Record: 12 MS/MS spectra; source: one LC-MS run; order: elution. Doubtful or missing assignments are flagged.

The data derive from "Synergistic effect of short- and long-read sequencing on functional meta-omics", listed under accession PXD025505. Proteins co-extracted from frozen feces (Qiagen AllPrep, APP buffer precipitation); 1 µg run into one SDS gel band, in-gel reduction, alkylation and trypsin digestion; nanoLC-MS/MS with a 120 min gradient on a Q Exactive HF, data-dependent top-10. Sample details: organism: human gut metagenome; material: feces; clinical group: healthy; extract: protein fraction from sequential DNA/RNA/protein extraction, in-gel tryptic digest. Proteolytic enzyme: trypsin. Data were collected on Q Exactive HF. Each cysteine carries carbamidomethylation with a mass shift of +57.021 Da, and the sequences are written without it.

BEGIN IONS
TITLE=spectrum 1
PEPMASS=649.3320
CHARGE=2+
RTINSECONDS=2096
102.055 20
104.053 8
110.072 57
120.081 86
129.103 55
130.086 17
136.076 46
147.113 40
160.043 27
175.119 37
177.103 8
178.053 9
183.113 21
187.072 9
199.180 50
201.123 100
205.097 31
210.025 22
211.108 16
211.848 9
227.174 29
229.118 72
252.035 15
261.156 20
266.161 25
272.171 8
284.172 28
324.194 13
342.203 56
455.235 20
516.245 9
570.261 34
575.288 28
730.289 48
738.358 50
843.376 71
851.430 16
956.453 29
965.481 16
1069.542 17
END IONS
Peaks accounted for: 147.113 [y1 +K], 261.156 [y2 +N], 455.235 [y4 +GH], 570.261 [y5 +N(+0.98)], 730.289 [y6 +C], 843.376 [y7 +I], 956.453 [y8 +I], 1069.542 [y9 +L], 229.118 [b2 +EV], 342.203 [b3 +L], 129.103 [y1-H2O], 130.086 [y1-NH3], 211.108 [b2-H2O], 324.194 [b3-H2O], 102.055 [a1], 201.123 [a2], 199.180 [int. LI-CO], 227.174 [int. LI], 110.072 [imm(H)]
First choice: EVLIICN(+0.98)GHNK, confident
Theoretical neutral mass: 1296.6496 Da; Precursor mass error: -0.1 ppm; Backbone bonds with an ion: 8 of 10; Order taken from the database: E1-V2, G8-H9

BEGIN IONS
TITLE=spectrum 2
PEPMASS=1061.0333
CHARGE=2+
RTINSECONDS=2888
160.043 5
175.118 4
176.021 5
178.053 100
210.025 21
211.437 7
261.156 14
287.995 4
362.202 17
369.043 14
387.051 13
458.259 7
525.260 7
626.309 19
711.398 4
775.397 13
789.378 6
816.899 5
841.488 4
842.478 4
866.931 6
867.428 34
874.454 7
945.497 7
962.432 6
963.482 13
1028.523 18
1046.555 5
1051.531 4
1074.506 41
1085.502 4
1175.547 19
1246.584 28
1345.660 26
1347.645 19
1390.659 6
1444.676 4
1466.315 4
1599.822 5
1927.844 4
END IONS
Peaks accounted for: 261.156 [y3 +GGK], 362.202 [y4 +T], 525.260 [y5 +Y], 626.309 [y6 +T], 789.378 [y7 +Y], 1246.584 [y12], 1345.660 [y13 +V], 458.259 [b4], 775.397 [b7 +AM(+15.99)V], 874.454 [b8 +V], 711.398 [b7-CH4SO], 1028.523 [p-CH4SO 2+], 1051.531 [p-H2O 2+]
First choice: KLTDAM(+15.99)VVVSPSSYTYTGGK isolated at M+1, fairly confident
Theoretical neutral mass: 2119.0507 Da; Backbone bonds with an ion: 8 of 19; Order taken from the database: K1-D4, A5-V7, V9-S13, G18-K20

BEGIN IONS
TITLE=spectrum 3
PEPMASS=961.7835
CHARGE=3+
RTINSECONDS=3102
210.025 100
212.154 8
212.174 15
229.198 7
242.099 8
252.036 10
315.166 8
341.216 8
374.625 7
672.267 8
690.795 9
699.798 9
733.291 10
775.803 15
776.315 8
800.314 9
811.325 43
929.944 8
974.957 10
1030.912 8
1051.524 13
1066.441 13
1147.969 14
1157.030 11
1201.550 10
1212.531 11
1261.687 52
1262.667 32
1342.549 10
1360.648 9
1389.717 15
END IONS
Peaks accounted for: 1051.524 [y10], 1261.687 [y12 +PL], 1389.717 [y14 +GA], 929.944 [y18 2+], 1212.531 [y23 2+], 315.166 [b3 +KAD], 775.803 [b15 2+], 811.325 [b16 2+ +A], 1030.912 [b21 2+], 1066.441 [b22 2+ +A], 1147.969 [b23 2+ +Y]
First choice: KADGSSYEADCATHGAPLGGDAYINTIK isolated at M+1, fairly confident
Theoretical neutral mass: 2881.3189 Da; Backbone bonds with an ion: 10 of 27; Order taken from the database: K1-D3, G4-S5, S6-D10, C11-H14, P17-L18, G19-D21, I24-K28

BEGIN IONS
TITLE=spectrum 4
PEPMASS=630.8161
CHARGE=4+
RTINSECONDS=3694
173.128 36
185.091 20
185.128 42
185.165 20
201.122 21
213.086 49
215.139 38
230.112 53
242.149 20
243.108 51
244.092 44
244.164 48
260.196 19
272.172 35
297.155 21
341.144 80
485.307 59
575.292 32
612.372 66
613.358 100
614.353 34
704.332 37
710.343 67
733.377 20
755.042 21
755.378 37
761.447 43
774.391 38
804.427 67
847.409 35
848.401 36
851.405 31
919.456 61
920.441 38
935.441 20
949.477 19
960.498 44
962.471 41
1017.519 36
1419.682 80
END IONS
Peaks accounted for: 575.292 [y4], 704.332 [y5 +E], 851.405 [y6 +F], 1419.682 [y11], 710.343 [y11 2+], 774.391 [y12 2+ +K], 755.042 [y18 3+], 1017.519 [y16-NH3 2+], 230.112 [a3], 341.144 [int. PDQ], 755.378 [y18 3+ isotope]
First choice: GAQ(+0.98)PDQYIVKPTIEQFEHYQK, doubtful; else GAQPDQ(+0.98)YIVKPTIEQFEHYQK, doubtful; else GAQPDQYIVKPTIEQFEHYQK isolated at M+1, doubtful
Deamidation and a 13C precursor both add about 1 Da.

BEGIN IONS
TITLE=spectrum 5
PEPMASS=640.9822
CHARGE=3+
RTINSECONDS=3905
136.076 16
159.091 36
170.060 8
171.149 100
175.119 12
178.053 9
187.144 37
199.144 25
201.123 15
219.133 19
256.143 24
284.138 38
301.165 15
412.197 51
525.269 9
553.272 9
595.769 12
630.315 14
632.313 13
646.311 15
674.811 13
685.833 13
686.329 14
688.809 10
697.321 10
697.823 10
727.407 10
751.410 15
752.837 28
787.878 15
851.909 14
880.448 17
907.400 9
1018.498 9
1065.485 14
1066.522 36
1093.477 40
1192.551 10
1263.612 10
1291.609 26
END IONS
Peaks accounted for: 219.133 [y2 +IS], 630.315 [y5 +PWQ], 199.144 [b2 +VV], 1018.498 [b10], 553.272 [b11 2+ +S], 1291.609 [b12 +W], 646.311 [b12 2+], 787.878 [b14 2+ +PW], 851.909 [b15 2+ +Q], 201.123 [y2-H2O], 685.833 [b13-H2O 2+], 686.329 [b13-NH3 2+], 171.149 [a2], 1263.612 [a12], 256.143 [int. WP-CO], 284.138 [int. WP], 412.197 [int. PWQ], 159.091 [imm(W)]
First choice: VVGGEDARPHSWPWQIS, fairly confident
Theoretical neutral mass: 1919.9278 Da; Precursor mass error: -1.6 ppm; Backbone bonds with an ion: 6 of 16; Specificity: one end was not made by the enzyme; Order taken from the database: G3-H10, P13-W14, I16-S17

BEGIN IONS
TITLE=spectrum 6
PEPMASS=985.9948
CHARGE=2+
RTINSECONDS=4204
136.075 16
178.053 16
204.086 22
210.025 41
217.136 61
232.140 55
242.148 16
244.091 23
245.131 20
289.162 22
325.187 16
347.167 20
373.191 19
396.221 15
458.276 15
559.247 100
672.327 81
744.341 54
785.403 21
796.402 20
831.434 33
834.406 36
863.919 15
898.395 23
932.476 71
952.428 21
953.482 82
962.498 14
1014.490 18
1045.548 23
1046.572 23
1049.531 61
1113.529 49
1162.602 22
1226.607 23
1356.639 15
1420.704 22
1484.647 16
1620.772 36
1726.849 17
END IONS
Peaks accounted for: 232.140 [y2 +GR], 289.162 [y3 +G], 898.395 [y8], 1113.529 [y10 +SK], 1226.607 [y11 +I], 245.131 [b2 +MI], 373.191 [b4 +AG], 834.406 [y8-CH4SO], 962.498 [y9-CH4SO], 1049.531 [y10-CH4SO], 1420.704 [y13-CH4SO], 217.136 [a2], 953.482 [p-CH4SO 2+], 242.148 [int. IAG], 136.075 [imm(Y)]
First choice: MIAGLEEISKGEM(+15.99)YIGGR isolated at M+1, fairly confident
Theoretical neutral mass: 1968.9649 Da; Backbone bonds with an ion: 7 of 17; Order taken from the database: M1-I2, A3-G4, L5-E7, S9-K10, G11-I15, G17-R18

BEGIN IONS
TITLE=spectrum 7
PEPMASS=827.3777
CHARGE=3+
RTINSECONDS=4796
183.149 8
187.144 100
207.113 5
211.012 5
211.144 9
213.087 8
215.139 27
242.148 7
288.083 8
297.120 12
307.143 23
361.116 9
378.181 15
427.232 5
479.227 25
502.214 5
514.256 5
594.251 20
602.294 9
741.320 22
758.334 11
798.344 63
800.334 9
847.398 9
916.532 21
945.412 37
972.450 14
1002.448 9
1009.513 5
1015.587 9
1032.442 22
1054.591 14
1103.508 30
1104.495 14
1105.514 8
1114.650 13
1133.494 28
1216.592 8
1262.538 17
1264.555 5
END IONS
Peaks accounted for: 307.143 [y2 +CK], 378.181 [y3 +A], 479.227 [y4 +T], 594.251 [y5 +D], 741.320 [y6 +F], 798.344 [y7 +G], 945.412 [y8 +F], 1032.442 [y9 +S], 1133.494 [y10 +T], 1262.538 [y11 +E], 215.139 [b2 +TI], 502.214 [b5 +DGD], 972.450 [b9], 1103.508 [b10 +M], 1216.592 [b11 +I], 187.144 [a2], 288.083 [int. DGD], 361.116 [int. NDM]
First choice: TIDGDLKNDMIETSFGFDTACK isolated at M+2, confident
Theoretical neutral mass: 2477.1090 Da; Backbone bonds with an ion: 14 of 21; Order taken from the database: T1-I2, D3-D5, L6-D9, C21-K22

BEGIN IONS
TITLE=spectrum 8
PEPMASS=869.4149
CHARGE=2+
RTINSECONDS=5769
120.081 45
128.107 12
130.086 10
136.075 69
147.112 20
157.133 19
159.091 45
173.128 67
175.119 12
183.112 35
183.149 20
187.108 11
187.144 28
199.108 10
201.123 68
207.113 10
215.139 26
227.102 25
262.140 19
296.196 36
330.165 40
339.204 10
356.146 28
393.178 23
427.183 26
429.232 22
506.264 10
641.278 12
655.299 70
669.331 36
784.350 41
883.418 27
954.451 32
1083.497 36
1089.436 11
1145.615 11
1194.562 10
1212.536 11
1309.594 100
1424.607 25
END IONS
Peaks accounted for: 147.112 [y1 +K], 262.140 [y2 +D], 393.178 [y3 +M], 506.264 [y4 +I], 669.331 [y5 +Y], 954.451 [y8 +S(+27.99)VA], 1083.497 [y9 +E], 1212.536 [y10 +E], 1309.594 [y11 +P], 655.299 [y11 2+], 1424.607 [y12 +D], 201.123 [b2 +VT], 429.232 [b4 +LD], 130.086 [y1-NH3], 183.112 [b2-H2O], 296.196 [b3-H2O], 173.128 [a2], 187.144 [int. TL-CO], 199.108 [int. PE-CO], 215.139 [int. TL], 227.102 [int. PE], 330.165 [int. TLD], 356.146 [int. PEE], 641.278 [int. PEES(+27.99)VA], 136.075 [imm(Y)]
First choice: VTLDPEES(+27.99)VAYIMDK, fairly confident
Theoretical neutral mass: 1736.8179 Da; Precursor mass error: -1.5 ppm; Backbone bonds with an ion: 11 of 14; Order taken from the database: V1-T2, S8-A10

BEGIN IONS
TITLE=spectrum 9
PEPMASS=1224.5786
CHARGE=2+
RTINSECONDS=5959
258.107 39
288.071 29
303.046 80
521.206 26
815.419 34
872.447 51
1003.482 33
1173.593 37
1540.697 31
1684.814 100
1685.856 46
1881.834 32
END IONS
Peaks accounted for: 815.419 [y9], 872.447 [y10 +G], 1003.482 [y11 +M], 1173.593 [y13 +VA], 1684.814 [y17], 258.107 [int. QE]
First choice: VMQEFQ(+0.98)PDWIVAMGGGSPIDAAK, doubtful; else VMQ(+0.98)EFQPDWIVAMGGGSPIDAAK, doubtful; else VMQEFQPDWIVAMGGGSPIDAAK isolated at M+1, doubtful
Deamidation and a 13C precursor both add about 1 Da.

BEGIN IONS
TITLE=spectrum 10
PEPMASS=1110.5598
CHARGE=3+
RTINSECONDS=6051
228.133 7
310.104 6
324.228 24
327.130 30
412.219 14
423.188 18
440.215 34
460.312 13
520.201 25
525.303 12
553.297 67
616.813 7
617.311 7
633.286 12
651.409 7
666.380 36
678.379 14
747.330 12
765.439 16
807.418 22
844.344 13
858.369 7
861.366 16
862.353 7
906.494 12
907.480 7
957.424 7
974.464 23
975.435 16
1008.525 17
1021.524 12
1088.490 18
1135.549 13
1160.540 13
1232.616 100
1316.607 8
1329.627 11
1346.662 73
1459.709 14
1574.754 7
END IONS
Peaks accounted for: 460.312 [y4], 678.379 [y6 +SM], 807.418 [y7 +E], 906.494 [y8 +V], 1021.524 [y9 +D], 1135.549 [y10 +N], 1232.616 [y11 +P], 616.813 [y11 2+], 1346.662 [y12 +N], 1160.540 [y21 2+], 327.130 [b3 +NDP], 440.215 [b4 +L], 553.297 [b5 +I], 666.380 [b6 +I], 765.439 [b7 +V], 1008.525 [b10 +DGA], 1329.627 [y12-NH3], 310.104 [b3-NH3], 423.188 [b4-NH3], 412.219 [a4], 525.303 [a5], 228.133 [int. IN], 324.228 [int. PLI], 520.201 [int. PYSGD], 633.286 [int. PYSGDI], 651.409 [int. PLIIVD], 617.311 [y11 2+ isotope]
First choice: NDPLIIVDGAPYSGDINNINPNDVESMTVLK isolated at M+2, fairly confident
Theoretical neutral mass: 3326.6340 Da; Backbone bonds with an ion: 14 of 30; Order taken from the database: N1-P3, D8-A10, P11-I19, S26-M27, T28-K31

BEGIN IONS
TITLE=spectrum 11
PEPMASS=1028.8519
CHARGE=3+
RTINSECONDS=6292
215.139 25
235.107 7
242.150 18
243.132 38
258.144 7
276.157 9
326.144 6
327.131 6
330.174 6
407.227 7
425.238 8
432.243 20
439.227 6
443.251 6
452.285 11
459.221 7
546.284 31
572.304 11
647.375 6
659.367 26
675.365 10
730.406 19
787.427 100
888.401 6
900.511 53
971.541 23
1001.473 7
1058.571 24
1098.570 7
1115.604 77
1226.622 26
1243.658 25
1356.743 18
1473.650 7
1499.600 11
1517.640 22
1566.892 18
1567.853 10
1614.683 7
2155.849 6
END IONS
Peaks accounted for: 276.157 [y2 +EK], 432.243 [y4 +GV], 546.284 [y5 +N], 659.367 [y6 +L], 730.406 [y7 +A], 787.427 [y8 +G], 900.511 [y9 +L], 971.541 [y10 +A], 1058.571 [y11 +S], 1115.604 [y12 +G], 1243.658 [y13 +Q], 1356.743 [y14 +I], 1566.892 [y16 +PI], 243.132 [b2 +EL], 443.251 [b4 +LS], 1517.640 [b13], 1614.683 [b14 +P], 258.144 [y2-H2O], 1098.570 [y12-NH3], 1226.622 [y13-NH3], 425.238 [b4-H2O], 572.304 [b5-H2O], 215.139 [a2], 235.107 [int. SF], 242.150 [int. IQ], 452.285 [int. PIIQ]
First choice: ELLSFYDFDGDNTPIIQGSALGALNGVEK isolated at M+1, confident
Theoretical neutral mass: 3082.5135 Da; Backbone bonds with an ion: 16 of 28; Order taken from the database: E1-L2, L3-S4, F5-T13, G26-V27, E28-K29

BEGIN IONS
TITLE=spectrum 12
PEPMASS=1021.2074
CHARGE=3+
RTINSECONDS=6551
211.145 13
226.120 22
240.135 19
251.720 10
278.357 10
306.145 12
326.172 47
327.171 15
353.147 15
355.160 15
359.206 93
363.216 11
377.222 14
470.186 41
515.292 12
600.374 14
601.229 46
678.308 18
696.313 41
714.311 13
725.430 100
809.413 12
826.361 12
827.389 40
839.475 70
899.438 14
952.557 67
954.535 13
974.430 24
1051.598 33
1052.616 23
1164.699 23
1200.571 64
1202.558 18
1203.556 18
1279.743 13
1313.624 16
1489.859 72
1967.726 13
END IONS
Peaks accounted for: 359.206 [y3 +PSR], 515.292 [y5 +GV], 725.430 [y7 +PL], 363.216 [y7 2+], 839.475 [y8 +N], 952.557 [y9 +L], 1164.699 [y11 +IV], 1279.743 [y12 +D], 1489.859 [y14 +PL], 827.389 [b7], 211.145 [int. LP], 226.120 [int. PQ], 326.172 [int. LPD], 355.160 [int. PQE], 470.186 [int. PQED], 601.229 [int. PQEDM]
First choice: ILPQEDMPYLPDGTPLDIVLNPLGVPSR isolated at M+2, fairly confident
Theoretical neutral mass: 3058.6049 Da; Backbone bonds with an ion: 9 of 27; Order taken from the database: I1-M7, P8-T14, P15-L16, I18-V19, P22-L23, G24-V25, P26-R28